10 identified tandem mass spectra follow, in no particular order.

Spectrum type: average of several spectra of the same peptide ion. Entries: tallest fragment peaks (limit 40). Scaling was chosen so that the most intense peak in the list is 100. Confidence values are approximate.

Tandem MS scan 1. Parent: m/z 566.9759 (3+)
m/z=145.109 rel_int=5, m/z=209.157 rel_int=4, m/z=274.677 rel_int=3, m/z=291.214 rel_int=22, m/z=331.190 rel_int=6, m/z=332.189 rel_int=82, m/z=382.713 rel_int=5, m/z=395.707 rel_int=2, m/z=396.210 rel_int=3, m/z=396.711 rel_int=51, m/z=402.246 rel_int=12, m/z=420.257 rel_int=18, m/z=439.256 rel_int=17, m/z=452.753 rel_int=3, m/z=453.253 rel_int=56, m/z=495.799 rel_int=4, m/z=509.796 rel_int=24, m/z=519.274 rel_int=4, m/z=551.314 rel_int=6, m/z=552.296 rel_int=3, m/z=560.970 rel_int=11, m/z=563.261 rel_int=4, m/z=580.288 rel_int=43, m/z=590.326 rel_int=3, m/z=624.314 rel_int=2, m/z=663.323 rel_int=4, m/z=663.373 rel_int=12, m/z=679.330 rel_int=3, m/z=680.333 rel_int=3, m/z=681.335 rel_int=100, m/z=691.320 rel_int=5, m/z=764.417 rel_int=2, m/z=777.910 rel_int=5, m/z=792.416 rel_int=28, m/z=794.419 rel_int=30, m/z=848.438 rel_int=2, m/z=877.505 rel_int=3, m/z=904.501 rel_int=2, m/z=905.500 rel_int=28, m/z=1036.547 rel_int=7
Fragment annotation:
291.214	y_1
420.257	y_2
580.288	y_3
681.335	y_4
794.419	y_5
1036.547	y_7
209.157	b_1²⁺
274.677	b_2²⁺
663.373	b_3
332.189	b_3²⁺
792.416	b_4
396.711	b_4²⁺
905.500	b_5
453.253	b_5²⁺
509.796	b_6²⁺
402.246	y_2-H2O
563.261	y_3-NH3
663.323	y_4-H2O
551.314	b_7-H2O²⁺
764.417	a_4
877.505	a_5
560.970	precursor-H2O³⁺
145.109	tag ion
Ranking:
  [+144.1021]-K[+144.1021]MDEIITC[+57.0215]EK[+144.1021]	99%
Molecular formula: C64[13C]9H127N16[15N]3O22S2
Intensity explained: 88%

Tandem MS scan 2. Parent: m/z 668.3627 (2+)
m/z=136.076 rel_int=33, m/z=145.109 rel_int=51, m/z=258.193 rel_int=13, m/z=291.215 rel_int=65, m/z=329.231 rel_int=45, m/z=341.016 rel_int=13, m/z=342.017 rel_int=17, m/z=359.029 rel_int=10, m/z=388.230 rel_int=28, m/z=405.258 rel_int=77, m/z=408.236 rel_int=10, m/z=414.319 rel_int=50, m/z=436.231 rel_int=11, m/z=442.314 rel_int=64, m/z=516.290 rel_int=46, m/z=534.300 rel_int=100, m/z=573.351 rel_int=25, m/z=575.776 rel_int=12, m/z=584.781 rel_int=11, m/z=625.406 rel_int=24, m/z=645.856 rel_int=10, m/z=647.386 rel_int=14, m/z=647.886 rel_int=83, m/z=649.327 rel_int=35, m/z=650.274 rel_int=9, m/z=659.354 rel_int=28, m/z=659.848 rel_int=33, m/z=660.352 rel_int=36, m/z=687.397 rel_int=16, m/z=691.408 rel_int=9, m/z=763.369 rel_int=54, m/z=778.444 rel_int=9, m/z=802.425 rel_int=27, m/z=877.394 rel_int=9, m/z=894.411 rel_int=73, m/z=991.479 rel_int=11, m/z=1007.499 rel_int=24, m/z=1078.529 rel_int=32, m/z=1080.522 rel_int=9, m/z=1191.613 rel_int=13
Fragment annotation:
291.215	y_1
405.258	y_2
534.300	y_3
649.327	y_4
763.369	y_5
894.411	y_6
1007.499	y_7
1078.529	y_8
258.193	b_1
329.231	b_2
442.314	b_3
573.351	b_4
687.397	b_5
802.425	b_6
388.230	y_2-NH3
516.290	y_3-H2O
414.319	a_3
659.354	precursor-H2O²⁺
659.848	precursor-NH3²⁺
145.109	tag ion
660.352	precursor-NH3²⁺ isotope
Ranking:
  [+144.1021]-IALMNDENK[+144.1021]	99%
Molecular formula: C51[13C]6H98N14[15N]2O18S
Intensity explained: 75%

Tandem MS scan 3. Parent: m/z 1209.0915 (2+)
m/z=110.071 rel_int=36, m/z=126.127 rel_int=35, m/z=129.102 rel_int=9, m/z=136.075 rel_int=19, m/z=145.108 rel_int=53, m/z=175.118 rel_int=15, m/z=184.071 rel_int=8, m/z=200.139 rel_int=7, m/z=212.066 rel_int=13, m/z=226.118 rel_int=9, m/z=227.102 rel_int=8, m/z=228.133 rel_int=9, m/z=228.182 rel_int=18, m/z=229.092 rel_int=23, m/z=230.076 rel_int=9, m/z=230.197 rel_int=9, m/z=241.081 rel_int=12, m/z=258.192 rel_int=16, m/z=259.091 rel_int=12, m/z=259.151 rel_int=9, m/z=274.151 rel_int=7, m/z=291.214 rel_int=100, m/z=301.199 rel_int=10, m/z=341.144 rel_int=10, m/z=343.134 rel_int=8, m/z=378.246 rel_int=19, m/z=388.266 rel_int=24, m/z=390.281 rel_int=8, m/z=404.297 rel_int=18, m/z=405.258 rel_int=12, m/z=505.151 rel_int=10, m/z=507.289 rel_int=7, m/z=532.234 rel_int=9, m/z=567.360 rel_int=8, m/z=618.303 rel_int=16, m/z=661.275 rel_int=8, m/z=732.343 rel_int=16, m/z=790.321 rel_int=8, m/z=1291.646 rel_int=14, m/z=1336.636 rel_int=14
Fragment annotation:
291.214	y_1
390.281	y_2
258.192	b_1
618.303	b_4
732.343	b_5
230.197	a_1
343.134	internal-NNN
136.075	immonium Y
145.108	tag ion
Ranking:
  [+144.1021]-LMNDNLSNYQSFNNNNVK[+144.1021]	90%
Molecular formula: C97[13C]6H161N29[15N]2O34S
Intensity explained: 38%

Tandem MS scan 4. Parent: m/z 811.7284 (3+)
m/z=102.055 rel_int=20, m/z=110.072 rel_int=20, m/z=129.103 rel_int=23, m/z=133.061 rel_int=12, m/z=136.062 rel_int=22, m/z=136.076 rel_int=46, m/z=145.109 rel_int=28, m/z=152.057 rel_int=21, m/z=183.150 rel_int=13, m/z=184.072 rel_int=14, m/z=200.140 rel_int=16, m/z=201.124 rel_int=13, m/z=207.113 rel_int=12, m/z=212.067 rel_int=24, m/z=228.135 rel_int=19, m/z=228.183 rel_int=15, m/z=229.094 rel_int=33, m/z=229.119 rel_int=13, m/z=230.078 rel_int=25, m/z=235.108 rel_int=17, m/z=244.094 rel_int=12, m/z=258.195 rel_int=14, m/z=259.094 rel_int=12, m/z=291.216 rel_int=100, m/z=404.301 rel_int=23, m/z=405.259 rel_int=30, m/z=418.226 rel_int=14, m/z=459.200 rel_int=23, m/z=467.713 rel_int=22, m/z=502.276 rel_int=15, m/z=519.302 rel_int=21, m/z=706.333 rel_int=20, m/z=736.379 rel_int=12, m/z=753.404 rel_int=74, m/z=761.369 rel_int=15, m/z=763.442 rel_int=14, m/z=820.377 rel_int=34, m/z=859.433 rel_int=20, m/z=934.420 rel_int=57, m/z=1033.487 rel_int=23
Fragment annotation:
291.216	y_1
405.259	y_2
519.302	y_3
753.404	y_5
258.195	b_1
418.226	b_2
706.333	b_5
820.377	b_6
934.420	b_7
1033.487	b_8
502.276	y_3-NH3
736.379	y_5-NH3
200.140	internal-NI-CO
207.113	internal-SF-CO
228.135	internal-NI
229.094	internal-NN
230.078	internal-DN
235.108	internal-SF
145.109	tag ion
Ranking:
  [+144.1021]-IC[+57.0215]SSNNNVSFADNIFSNNK[+144.1021]	99%
Molecular formula: C97[13C]6H161N29[15N]2O35S
Intensity explained: 59%

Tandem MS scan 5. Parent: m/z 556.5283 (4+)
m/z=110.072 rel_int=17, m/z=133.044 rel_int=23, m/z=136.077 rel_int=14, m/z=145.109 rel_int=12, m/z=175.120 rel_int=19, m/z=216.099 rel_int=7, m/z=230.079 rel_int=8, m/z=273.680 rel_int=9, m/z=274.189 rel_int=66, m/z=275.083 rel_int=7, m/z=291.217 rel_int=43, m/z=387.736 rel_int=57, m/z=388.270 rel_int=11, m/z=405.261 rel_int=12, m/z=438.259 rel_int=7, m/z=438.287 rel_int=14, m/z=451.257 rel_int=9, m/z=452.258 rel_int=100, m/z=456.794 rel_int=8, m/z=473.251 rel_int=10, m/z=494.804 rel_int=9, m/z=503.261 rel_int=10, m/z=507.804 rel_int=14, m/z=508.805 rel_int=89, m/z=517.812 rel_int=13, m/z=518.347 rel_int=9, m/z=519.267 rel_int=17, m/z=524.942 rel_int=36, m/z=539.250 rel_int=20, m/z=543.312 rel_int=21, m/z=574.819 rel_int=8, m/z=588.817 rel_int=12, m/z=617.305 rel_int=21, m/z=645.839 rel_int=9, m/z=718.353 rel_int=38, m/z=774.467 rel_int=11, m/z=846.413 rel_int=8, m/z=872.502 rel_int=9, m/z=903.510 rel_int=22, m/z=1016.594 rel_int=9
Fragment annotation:
175.120	y_1
274.189	y_2
503.261	y_4
617.305	y_5
718.353	y_6
846.413	y_7
273.680	b_2²⁺
774.467	b_4
387.736	b_4²⁺
903.510	b_5
452.258	b_5²⁺
1016.594	b_6
508.805	b_6²⁺
588.817	b_7²⁺
645.839	b_8²⁺
216.099	internal-SQ
230.079	internal-ND
275.083	internal-C[+57.0215]N
133.044	immonium C(cam)
145.109	tag ion
Ranking:
  [+144.1021]-K[+144.1021]EIDEIC[+57.0215]NSQTNNDVR	99%
Molecular formula: C84[13C]6H151N27[15N]2O34S
Intensity explained: 64%

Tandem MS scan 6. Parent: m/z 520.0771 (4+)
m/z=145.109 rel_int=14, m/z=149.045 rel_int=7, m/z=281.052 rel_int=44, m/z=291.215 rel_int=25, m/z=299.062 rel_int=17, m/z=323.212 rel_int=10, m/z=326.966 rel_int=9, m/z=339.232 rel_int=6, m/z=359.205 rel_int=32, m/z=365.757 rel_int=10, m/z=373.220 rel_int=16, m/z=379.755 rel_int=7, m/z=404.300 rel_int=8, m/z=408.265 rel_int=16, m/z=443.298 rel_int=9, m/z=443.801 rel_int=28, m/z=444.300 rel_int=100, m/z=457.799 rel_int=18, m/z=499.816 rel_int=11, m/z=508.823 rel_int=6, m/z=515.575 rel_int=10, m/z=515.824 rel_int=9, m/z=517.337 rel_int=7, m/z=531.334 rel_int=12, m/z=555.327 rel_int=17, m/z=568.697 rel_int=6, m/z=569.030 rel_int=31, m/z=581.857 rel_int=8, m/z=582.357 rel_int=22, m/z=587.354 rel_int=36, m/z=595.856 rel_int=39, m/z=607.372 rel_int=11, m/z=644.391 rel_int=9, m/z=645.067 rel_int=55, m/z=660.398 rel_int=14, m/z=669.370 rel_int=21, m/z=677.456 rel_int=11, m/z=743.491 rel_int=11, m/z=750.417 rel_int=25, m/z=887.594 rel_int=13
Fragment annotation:
291.215	y_1
677.456	y_3
339.232	y_3²⁺
887.594	y_5
444.300	y_5²⁺
508.823	y_6²⁺
582.357	y_7²⁺
660.398	y_9²⁺
569.030	y_11³⁺
607.372	y_12³⁺
373.220	b_2
323.212	b_3²⁺
379.755	b_4²⁺
408.265	b_5²⁺
457.799	b_6²⁺
531.334	b_7²⁺
595.856	b_8²⁺
499.816	y_6-H2O²⁺
515.575	precursor-H2O⁴⁺
515.824	precursor-NH3⁴⁺
145.109	tag ion
Ranking:
  [+144.1021]-IDK[+144.1021]IGVFEPLNK[+144.1021]K[+144.1021]	99%
Molecular formula: C86[13C]12H165N21[15N]4O23
Intensity explained: 53%

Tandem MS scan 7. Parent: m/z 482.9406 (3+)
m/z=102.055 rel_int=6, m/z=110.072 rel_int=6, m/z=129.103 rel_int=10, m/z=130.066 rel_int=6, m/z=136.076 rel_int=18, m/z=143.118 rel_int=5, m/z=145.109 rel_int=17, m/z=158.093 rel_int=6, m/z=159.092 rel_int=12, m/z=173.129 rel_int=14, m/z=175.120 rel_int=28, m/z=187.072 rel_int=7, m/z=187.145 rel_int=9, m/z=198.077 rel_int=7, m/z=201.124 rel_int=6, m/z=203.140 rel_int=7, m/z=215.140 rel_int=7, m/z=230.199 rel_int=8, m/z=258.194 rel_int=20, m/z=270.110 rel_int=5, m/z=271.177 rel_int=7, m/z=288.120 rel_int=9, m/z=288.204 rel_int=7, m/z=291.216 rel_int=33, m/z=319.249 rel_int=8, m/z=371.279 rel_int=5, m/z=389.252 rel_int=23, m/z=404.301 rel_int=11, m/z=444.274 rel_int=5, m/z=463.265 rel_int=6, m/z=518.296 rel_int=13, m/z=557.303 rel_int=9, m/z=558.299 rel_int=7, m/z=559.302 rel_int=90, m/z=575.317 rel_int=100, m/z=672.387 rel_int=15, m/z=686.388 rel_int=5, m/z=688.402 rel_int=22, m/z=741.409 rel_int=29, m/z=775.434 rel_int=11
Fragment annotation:
175.120	y_1
288.204	y_2
389.252	y_3
518.296	y_4
575.317	y_5
688.402	y_6
775.434	y_7
258.194	b_1
444.274	b_2
559.302	b_3
672.387	b_4
158.093	y_1-NH3
271.177	y_2-NH3
557.303	y_5-H2O
741.409	b_5-H2O
230.199	a_1
173.129	internal-LS-CO
187.072	internal-GE
187.145	internal-TI-CO
201.124	internal-LS
215.140	internal-TI
270.110	internal-GET-H2O
288.120	internal-GET
102.055	immonium E
159.092	immonium W
145.109	tag ion
558.299	y_5-H2O isotope
Ranking:
  [+144.1021]-LWDLSLGETIR	99%
Molecular formula: C63[13C]3H107N16[15N]O19
Intensity explained: 80%

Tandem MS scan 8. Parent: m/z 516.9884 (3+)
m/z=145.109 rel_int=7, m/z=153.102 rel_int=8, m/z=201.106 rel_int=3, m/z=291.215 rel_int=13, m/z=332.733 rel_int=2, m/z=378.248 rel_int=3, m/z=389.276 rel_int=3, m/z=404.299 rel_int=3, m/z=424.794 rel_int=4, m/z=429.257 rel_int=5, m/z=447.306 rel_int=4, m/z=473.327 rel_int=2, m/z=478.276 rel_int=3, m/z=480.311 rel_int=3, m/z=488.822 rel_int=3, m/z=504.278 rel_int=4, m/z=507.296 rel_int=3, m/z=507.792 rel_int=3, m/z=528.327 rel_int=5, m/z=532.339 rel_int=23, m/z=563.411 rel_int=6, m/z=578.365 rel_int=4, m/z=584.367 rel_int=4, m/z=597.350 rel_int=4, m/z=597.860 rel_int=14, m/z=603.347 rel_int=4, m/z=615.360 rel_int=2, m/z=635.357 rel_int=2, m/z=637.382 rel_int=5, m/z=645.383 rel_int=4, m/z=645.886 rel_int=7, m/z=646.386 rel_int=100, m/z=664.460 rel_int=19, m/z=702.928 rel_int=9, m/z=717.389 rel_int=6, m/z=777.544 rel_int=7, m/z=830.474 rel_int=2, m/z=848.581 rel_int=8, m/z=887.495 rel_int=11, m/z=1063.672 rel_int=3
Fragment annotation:
291.215	y_1
563.411	y_2
664.460	y_3
332.733	y_3²⁺
777.544	y_4
389.276	y_4²⁺
848.581	y_5
424.794	y_5²⁺
488.822	y_6²⁺
1063.672	y_7
532.339	y_7²⁺
597.860	y_8²⁺
646.386	y_9²⁺
480.311	y_6-NH3²⁺
637.382	y_9-H2O²⁺
145.109	tag ion
Ranking:
  [+144.1021]-IPMSQAITK[+144.1021]K[+144.1021]	99%
Molecular formula: C61[13C]9H125N16[15N]3O17S
Intensity explained: 68%

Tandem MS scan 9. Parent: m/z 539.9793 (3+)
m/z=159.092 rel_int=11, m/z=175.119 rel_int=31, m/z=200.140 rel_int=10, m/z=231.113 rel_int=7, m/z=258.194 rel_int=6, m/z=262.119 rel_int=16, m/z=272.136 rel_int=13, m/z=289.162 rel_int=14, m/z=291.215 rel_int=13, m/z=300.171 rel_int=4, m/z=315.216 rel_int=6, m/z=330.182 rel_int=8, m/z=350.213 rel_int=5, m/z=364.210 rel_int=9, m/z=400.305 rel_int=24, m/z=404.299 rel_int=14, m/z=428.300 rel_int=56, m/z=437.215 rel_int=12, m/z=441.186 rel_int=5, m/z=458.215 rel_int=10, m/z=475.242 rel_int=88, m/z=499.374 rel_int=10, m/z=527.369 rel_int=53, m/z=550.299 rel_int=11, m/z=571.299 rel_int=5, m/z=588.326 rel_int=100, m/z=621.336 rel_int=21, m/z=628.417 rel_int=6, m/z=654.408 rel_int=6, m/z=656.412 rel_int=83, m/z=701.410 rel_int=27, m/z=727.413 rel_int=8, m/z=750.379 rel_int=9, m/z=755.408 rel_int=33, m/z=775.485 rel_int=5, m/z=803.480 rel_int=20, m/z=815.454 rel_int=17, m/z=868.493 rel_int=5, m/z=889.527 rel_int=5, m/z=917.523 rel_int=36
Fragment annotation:
175.119	y_1
289.162	y_2
475.242	y_3
588.326	y_4
701.410	y_5
815.454	y_6
258.194	b_1
315.216	b_2
428.300	b_3
527.369	b_4
656.412	b_5
803.480	b_6
917.523	b_7
272.136	y_2-NH3
458.215	y_3-NH3
571.299	y_4-NH3
400.305	a_3
499.374	a_4
628.417	a_5
775.485	a_6
889.527	a_7
262.119	internal-FN
300.171	internal-LW
159.092	immonium W
Ranking:
  [+144.1021]-LGLVEFNILWNR	99%
Molecular formula: C74[13C]3H120N19[15N]O18
Intensity explained: 79%

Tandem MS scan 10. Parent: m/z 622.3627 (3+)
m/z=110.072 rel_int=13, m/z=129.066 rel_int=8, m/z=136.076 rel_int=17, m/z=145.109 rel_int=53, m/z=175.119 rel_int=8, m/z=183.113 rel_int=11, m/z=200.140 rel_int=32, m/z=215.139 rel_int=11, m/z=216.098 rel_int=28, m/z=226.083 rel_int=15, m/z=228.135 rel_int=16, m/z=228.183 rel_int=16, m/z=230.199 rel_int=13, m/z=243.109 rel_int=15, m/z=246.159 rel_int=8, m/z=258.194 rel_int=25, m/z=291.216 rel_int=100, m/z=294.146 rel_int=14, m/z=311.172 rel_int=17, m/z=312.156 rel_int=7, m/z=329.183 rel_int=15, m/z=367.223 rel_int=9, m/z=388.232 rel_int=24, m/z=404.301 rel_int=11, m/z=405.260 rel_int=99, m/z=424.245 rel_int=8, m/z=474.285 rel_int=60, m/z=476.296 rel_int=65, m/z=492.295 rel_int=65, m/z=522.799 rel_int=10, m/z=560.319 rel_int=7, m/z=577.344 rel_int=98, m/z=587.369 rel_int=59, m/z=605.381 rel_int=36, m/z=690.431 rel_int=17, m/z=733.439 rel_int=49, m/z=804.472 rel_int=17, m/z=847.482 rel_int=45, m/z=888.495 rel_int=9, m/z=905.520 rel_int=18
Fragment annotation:
291.216	y_1
476.296	y_3
577.344	y_4
690.431	y_5
804.472	y_6
905.520	y_7
258.194	b_1
405.260	b_2
492.295	b_3
605.381	b_4
733.439	b_5
847.482	b_6
388.232	y_2-NH3
560.319	y_4-NH3
888.495	y_7-NH3
474.285	b_3-H2O
587.369	b_4-H2O
230.199	a_1
200.140	internal-NI-CO
215.139	internal-IT
216.098	internal-TN
228.135	internal-NI
243.109	internal-QN
311.172	internal-SIQ-H2O
329.183	internal-SIQ
145.109	tag ion
Ranking:
  [+144.1021]-IFSIQNITNITANK[+144.1021]	99%
Molecular formula: C78[13C]6H141N21[15N]2O24
Intensity explained: 87%

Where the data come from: Material from Plasmodium falciparum was analysed. MS2 fragmentation method: HCD.